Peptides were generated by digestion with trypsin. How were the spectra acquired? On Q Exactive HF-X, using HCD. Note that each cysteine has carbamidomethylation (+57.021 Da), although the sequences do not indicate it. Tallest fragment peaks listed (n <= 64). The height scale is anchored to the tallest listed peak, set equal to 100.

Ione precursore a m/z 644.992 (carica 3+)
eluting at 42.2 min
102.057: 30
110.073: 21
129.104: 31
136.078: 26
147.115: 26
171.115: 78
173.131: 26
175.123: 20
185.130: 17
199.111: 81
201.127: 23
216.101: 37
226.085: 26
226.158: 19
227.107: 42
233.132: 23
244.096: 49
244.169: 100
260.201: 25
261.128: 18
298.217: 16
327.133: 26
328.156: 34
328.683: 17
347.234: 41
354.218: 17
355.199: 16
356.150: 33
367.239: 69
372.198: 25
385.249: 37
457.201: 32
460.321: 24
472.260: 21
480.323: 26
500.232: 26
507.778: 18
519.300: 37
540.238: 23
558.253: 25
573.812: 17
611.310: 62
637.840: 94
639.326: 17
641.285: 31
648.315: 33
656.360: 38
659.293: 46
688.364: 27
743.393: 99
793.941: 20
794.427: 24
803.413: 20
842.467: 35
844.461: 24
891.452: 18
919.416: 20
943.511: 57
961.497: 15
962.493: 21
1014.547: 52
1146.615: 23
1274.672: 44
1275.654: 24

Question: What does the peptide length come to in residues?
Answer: The peptide is 17 residues long.

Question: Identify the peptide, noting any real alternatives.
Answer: TPEETTPYATVSHFQPK
Certainty: 98%

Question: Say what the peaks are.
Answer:
- y2, 244.169
- y6, 743.393
- y11++, 637.840
- b2, 199.111
- a2, 171.115
- y16+++, 611.310
- y8, 943.511
- y9, 1014.547
- b6, 659.293
- y11, 1274.672
- int. PE, 227.107
- y5, 656.360
- y4, 519.300
- y7, 842.467
- b3, 328.156
- int. PEE, 356.150
- b4, 457.201
- b6-H2O, 641.285
- y1-H2O, 129.104
- imm(E), 102.057
- y12++, 688.364
- imm(Y), 136.078
- int. SHFQ, 500.232
- y1, 147.115
- int. TV-CO, 173.131
- y6++, 372.198
- b5, 558.253
- int. TV, 201.127
- b5-H2O, 540.238
- int. PY-CO, 233.132
- y8++, 472.260
- imm(H), 110.073
- b8, 919.416
- y14++, 803.413
- y2-H2O, 226.158
- int. PY, 261.128
- y9++, 507.778
- y3-H2O, 354.218
- y5++, 328.683
- y3-NH3, 355.199